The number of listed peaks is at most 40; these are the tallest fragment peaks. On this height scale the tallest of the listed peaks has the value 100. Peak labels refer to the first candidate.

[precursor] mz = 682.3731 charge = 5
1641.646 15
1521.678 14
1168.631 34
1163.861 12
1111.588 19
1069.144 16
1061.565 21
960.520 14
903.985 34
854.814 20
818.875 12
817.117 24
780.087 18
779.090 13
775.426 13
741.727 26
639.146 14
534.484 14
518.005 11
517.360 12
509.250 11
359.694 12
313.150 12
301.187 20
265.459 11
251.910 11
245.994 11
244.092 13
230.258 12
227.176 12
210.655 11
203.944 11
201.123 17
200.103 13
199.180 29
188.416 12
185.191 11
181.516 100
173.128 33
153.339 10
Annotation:
y3	301.187
y18^2+	903.985
y22^2+	1111.588
y23^3+	779.090
b2	201.123
b9	960.520
a2	173.128
Top candidate: TVNFANTVIILTSNLGAEALLHAAHDVLAHPGK
ID confidence: 60%
Observed mass: 3406.829 Da

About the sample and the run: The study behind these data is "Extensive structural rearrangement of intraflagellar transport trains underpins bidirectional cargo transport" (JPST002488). Taxonomy: Chlamydomonas reinhardtii. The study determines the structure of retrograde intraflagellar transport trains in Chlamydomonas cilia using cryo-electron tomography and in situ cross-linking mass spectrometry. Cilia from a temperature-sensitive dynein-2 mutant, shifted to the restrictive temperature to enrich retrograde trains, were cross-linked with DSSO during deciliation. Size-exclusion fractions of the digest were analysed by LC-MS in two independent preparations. Enzyme: trypsin. MS used: Orbitrap Eclipse.